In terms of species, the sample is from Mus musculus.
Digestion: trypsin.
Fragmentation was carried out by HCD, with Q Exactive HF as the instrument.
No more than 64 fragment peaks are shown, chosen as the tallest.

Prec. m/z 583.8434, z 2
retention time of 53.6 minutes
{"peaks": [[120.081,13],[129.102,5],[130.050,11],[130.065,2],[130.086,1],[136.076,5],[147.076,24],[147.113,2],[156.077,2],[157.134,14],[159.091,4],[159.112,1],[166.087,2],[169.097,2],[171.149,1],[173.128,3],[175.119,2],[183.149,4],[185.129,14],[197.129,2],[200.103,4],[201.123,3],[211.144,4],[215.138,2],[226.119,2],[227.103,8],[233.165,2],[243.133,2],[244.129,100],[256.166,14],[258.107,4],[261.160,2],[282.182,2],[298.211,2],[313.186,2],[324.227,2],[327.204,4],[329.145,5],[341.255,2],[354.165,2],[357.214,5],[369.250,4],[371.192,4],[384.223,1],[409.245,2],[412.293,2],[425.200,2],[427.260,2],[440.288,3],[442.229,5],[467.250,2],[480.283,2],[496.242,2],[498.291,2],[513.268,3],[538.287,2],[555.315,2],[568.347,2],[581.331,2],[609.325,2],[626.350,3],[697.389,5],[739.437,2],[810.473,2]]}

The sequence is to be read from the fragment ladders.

The uncharged mass of the precursor at m/z 583.8434 (2+) is 1165.672 Da.

y ladder from the C-terminus, baseline water + proton = 19.018:
y1 147.076: +128.058 = Q
y2 244.129: +97.053 = P
y3 357.214: +113.085 = L/I
Delta (MH+ - last y): 809.47 = residues left unassigned

The b ladder begins at 1.007 (a proton) and is read from the N-terminus:
b2 185.129: +184.122 = a gap, perhaps A + L/I
b3 256.166: +71.037 = A
b4 369.250: +113.084 = L/I
b5 440.288: +71.038 = A
b6 568.347: +128.059 = Q
b7 697.389: +129.042 = E
b8 810.473: +113.084 = L/I
MH+ - H2O - last b ion: 338.20 = residues left unassigned

Together the steps give [184.122]ALAQELLPQ, with each open stretch written as its mass. Each L may be isoleucine.

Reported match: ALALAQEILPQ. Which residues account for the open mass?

- AL: calculated 184.121, observed 184.122
Whole peptide: calculated 1165.671 Da, measured 1165.672.

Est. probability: 0.99
Peak identities:
mz,ion
244.129,y2
147.076,y1
256.166,b3
157.134,a2
185.129,b2
130.050,y1-NH3
227.103,y2-NH3
697.389,b7
442.229,int LAQE
357.214,y3
329.145,int AQE
183.149,int LP-CO
369.250,b4
371.192,int QEI
211.144,int LP
200.103,int AQ
258.107,int QE
440.288,b5
341.255,a4
581.331,y5-H2O
226.119,y2-H2O
243.133,int EI
298.211,int LAL
313.186,int LAQ
324.227,int ILP
215.138,int EI-CO
810.473,b8
412.293,a5
568.347,b6
384.223,int ALAQ